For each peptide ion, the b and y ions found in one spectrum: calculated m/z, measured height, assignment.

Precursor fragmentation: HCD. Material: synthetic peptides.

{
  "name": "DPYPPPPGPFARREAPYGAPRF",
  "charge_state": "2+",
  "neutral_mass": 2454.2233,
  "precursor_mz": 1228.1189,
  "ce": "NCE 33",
  "mass": [213.09, 376.15, 419.24, 473.20, 490.28, 547.30, 570.26, 660.35, 710.36, 807.41, 817.93, 878.45, 943.49, 992.02, 1007.49, 1040.55, 1122.08, 1145.58, 1163.60, 1170.61],
  "rel_int": [9, 4, 8, 6, 2, 3, 2, 2, 1, 5, 2, 18, 4, 5, 5, 32, 4, 6, 3, 100],
  "ion": ["b2", "b3", "y3", "b4", "y4", "y5", "b5", "y11^2", "y6", "y7", "y14^2", "y8", "y17^2", "y18^2", "y9", "y19^2", "y20^2", "b21^2", "y10", "y21^2"]
}

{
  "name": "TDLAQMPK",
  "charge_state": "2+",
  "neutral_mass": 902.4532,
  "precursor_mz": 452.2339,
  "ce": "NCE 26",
  "mass": [147.11, 217.08, 244.17, 330.17, 344.20, 375.21, 401.20, 401.71, 503.26, 529.26, 574.30, 660.30, 687.39, 757.35, 802.41],
  "rel_int": [3, 60, 32, 13, 10, 14, 4, 1, 19, 2, 68, 2, 100, 1, 27],
  "ion": ["y1", "b2", "y2", "b3", "y6^2", "y3", "b4", "y7^2", "y4", "b5", "y5", "b6", "y6", "b7", "y7"]
}

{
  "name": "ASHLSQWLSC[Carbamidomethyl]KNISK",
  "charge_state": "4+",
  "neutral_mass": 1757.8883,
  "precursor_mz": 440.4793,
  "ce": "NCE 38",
  "mass": [147.11, 159.08, 197.13, 234.14, 296.14, 347.23, 375.20, 409.22, 418.72, 461.27, 475.26, 496.25, 589.37, 624.31, 732.39, 749.40, 810.39, 836.43],
  "rel_int": [91, 8, 13, 73, 100, 16, 18, 48, 57, 32, 11, 22, 38, 23, 6, 23, 6, 45],
  "ion": ["y1", "b2", "y5^3", "y2", "b3", "y3", "y6^2", "b4", "y7^2", "y4", "y8^2", "b5", "y5", "b6", "y12^2", "y6", "b7", "y7"]
}

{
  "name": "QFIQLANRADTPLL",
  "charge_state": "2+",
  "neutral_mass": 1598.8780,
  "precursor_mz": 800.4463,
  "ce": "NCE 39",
  "mass": [132.10, 245.19, 276.13, 342.24, 389.22, 443.29, 517.28, 630.36, 736.42, 785.45, 899.49, 970.53, 971.54, 1083.62, 1157.61, 1211.67, 1258.65, 1324.76, 1471.83],
  "rel_int": [9, 66, 100, 59, 80, 9, 9, 4, 12, 12, 21, 78, 19, 53, 86, 60, 12, 43, 5],
  "ion": ["y1", "y2", "b2", "y3", "b3", "y4", "b4", "b5", "y13^2", "y7", "y8", "y9", "b8", "y10", "b10", "y11", "b11", "y12", "y13"]
}

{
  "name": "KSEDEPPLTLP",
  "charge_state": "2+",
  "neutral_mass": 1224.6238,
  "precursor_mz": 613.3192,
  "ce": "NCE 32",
  "mass": [116.07, 216.13, 229.15, 343.65, 345.18, 392.18, 448.72, 460.20, 499.25, 555.79, 589.25, 637.39, 686.30, 896.44, 997.48, 1110.57],
  "rel_int": [100, 1, 22, 10, 1, 13, 1, 6, 8, 1, 18, 2, 18, 15, 26, 17],
  "ion": ["y1", "b2", "y2", "b6^2", "b3", "b7^2", "b8^2", "b4", "b9^2", "b10^2", "b5", "y6", "b6", "b8", "b9", "b10"]
}

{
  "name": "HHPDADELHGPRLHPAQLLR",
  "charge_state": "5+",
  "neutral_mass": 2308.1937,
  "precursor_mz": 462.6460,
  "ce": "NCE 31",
  "mass": [175.12, 244.11, 275.13, 279.62, 288.20, 337.14, 349.22, 401.29, 465.61, 487.20, 492.58, 503.30, 529.35, 538.26, 546.32, 584.66, 594.29, 600.38, 600.87, 608.34, 629.38, 646.68, 697.44, 697.91, 802.31, 876.49],
  "rel_int": [19, 49, 100, 6, 10, 11, 66, 18, 32, 5, 10, 17, 62, 33, 9, 22, 5, 41, 7, 24, 51, 26, 28, 20, 5, 5],
  "ion": ["y1", "b4^2", "b2", "b5^2", "y2", "b6^2", "y6^2", "y3", "y12^3", "b4", "b13^3", "y13^3", "y4", "b14^3", "y14^3", "y15^3", "b16^3", "y5", "y10^2", "y16^3", "y11^2", "y17^3", "y6", "y12^2", "b7", "y15^2"]
}

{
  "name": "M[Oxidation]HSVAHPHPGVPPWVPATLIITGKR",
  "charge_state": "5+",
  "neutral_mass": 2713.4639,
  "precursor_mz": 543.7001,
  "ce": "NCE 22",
  "mass": [175.12, 285.10, 357.23, 360.24, 389.52, 390.25, 421.87, 451.30, 454.22, 457.21, 461.28, 484.63, 486.81, 516.25, 516.98, 534.25, 535.34, 549.27, 574.37, 583.78, 584.87, 632.31, 677.91, 680.83, 687.45, 726.44, 773.87, 823.41, 901.58, 1069.67, 1166.55],
  "rel_int": [1, 1, 30, 1, 2, 3, 8, 1, 3, 1, 1, 1, 1, 10, 18, 2, 100, 5, 2, 40, 9, 2, 4, 1, 2, 8, 31, 9, 1, 1, 1],
  "ion": ["y1", "b2", "y10^3", "y3", "b11^3", "y11^3", "b12^3", "y8^2", "b13^3", "b8^2", "y4", "y13^3", "y9^2", "b14^3", "y14^3", "b10^2", "y10^2", "b15^3", "y5", "b11^2", "y11^2", "b12^2", "y12^2", "b13^2", "y6", "y13^2", "b14^2", "b15^2", "y8", "y10", "b11"]
}

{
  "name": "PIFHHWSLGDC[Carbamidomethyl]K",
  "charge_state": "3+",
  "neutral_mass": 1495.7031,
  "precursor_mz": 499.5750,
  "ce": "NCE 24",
  "mass": [147.11, 211.14, 307.14, 316.67, 358.21, 409.71, 433.20, 453.22, 479.19, 495.27, 501.73, 509.77, 570.26, 592.28, 595.79, 632.33, 643.79, 675.81, 679.31, 700.33, 865.39, 1002.45],
  "rel_int": [10, 33, 82, 17, 5, 27, 7, 22, 15, 20, 36, 8, 18, 16, 79, 21, 100, 5, 34, 37, 12, 8],
  "ion": ["y1", "b2", "y2", "b5^2", "b3", "b6^2", "y7^2", "b7^2", "y4", "b4", "y8^2", "b8^2", "y9^2", "y5", "b10^2", "b5", "y10^2", "b11^2", "y6", "y11^2", "y7", "y8"]
}

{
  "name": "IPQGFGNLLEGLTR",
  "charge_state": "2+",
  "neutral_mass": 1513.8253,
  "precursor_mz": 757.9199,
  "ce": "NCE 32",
  "mass": [175.12, 211.14, 276.17, 339.20, 389.25, 396.22, 446.27, 543.29, 560.31, 575.31, 652.85, 688.40, 701.38, 714.36, 801.48, 827.44, 915.53, 940.53, 972.55, 1069.57, 1119.62, 1126.59, 1176.64, 1239.67, 1304.70, 1401.75],
  "rel_int": [4, 8, 4, 4, 1, 4, 15, 2, 1, 12, 5, 16, 100, 3, 8, 2, 5, 1, 22, 1, 9, 1, 38, 1, 15, 3],
  "ion": ["y1", "b2", "y2", "b3", "y3", "b4", "y4", "b5", "y10^2", "y5", "y12^2", "y6", "y13^2", "b7", "y7", "b8", "y8", "b9", "y9", "b10", "y10", "b11", "y11", "b12", "y12", "y13"]
}